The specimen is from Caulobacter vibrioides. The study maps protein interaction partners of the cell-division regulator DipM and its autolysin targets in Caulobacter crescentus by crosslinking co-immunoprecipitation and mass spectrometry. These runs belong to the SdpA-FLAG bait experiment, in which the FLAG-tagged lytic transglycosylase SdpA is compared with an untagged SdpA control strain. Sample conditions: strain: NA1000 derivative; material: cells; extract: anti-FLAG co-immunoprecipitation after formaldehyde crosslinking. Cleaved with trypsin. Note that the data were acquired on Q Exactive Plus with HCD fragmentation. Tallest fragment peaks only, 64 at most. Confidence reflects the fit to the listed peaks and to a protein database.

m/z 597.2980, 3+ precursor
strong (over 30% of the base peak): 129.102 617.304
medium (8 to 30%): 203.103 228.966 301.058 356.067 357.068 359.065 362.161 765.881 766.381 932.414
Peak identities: y7 617.304, y17 2+ 765.881, y17 2+ M+1 766.381, b10 932.414
Proposed sequence: KMDGETGAAAIKGAAGGER
Probability correct: 60%
Not ruled out: none close
Precursor neutral mass: 1788.872 Da